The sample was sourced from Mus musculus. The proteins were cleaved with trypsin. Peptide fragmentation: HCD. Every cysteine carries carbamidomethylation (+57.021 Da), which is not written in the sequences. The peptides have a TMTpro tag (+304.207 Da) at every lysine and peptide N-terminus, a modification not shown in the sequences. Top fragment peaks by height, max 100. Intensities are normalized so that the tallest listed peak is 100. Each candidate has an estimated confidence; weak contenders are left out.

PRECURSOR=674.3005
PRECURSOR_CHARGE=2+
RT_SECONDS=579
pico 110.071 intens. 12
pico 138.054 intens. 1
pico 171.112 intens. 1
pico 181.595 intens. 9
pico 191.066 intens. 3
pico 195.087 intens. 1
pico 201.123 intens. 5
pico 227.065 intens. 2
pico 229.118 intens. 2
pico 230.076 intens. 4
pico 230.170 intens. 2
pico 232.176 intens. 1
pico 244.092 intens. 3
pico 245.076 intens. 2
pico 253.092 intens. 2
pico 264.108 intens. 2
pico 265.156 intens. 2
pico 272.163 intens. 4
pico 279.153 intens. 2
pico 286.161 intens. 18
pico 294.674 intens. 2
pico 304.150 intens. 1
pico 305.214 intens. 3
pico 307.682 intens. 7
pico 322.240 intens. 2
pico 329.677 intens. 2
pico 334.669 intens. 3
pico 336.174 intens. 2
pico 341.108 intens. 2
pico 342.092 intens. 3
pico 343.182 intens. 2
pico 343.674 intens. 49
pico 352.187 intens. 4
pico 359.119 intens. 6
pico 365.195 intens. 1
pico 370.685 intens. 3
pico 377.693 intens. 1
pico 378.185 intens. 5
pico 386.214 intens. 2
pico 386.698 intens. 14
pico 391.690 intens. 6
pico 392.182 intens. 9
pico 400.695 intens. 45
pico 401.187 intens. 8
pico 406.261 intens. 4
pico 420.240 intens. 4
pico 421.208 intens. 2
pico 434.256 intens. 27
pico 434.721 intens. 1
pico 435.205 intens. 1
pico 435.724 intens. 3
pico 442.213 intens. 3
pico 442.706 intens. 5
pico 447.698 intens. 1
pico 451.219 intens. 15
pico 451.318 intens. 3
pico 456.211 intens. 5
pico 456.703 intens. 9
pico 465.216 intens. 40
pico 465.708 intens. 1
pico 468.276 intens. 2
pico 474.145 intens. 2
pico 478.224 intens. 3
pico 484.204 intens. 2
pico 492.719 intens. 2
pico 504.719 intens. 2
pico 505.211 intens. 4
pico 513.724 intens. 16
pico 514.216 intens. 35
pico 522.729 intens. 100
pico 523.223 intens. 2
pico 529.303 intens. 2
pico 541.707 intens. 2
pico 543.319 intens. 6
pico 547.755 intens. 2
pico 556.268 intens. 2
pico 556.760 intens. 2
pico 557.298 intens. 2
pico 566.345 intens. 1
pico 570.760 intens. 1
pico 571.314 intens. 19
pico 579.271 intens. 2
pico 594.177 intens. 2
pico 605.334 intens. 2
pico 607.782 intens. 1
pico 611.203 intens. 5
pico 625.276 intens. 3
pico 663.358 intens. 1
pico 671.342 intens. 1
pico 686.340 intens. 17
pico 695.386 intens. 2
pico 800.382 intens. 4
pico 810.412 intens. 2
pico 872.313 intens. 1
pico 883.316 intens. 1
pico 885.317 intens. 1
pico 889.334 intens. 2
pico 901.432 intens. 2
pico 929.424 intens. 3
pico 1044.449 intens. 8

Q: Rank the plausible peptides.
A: {"EHDNEDLGD": "99%"}

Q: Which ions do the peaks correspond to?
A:
| m/z | ion |
|---|---|
| 191.07 | y2 +GD |
| 304.15 | y3 +L |
| 434.26 | b1 +E |
| 571.31 | b2 +H |
| 686.34 | b3 +D |
| 800.38 | b4 +N |
| 400.70 | b4^2 |
| 929.42 | b5 +E |
| 465.22 | b5^2 |
| 1044.45 | b6 +D |
| 522.73 | b6^2 |
| 579.27 | b7^2 +L |
| 607.78 | b8^2 +G |
| 391.69 | b4-18^2 |
| 392.18 | b4-17^2 |
| 456.21 | b5-18^2 |
| 456.70 | b5-17^2 |
| 513.72 | b6-18^2 |
| 514.22 | b6-17^2 |
| 570.76 | b7-17^2 |
| 406.26 | a1 |
| 543.32 | a2 |
| 901.43 | a5 |
| 171.11 | int LG |
| 201.12 | int DL-28 |
| 227.07 | int ED-18 |
| 229.12 | int DL |
| 230.08 | int DN |
| 244.09 | int NE |
| 245.08 | int ED |
| 253.09 | int HD |
| 341.11 | int DNE-18 |
| 359.12 | int DNE |
| 474.15 | int DNED |
| 110.07 | imm. H |
| 305.21 | whole tag |

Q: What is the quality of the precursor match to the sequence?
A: Using the theoretical m/z of 674.3028, one obtains an error of -3.4 ppm.

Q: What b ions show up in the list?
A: b1, b2, b3, b4, b5, b6, b7 and b8.

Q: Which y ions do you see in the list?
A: y2 and y3.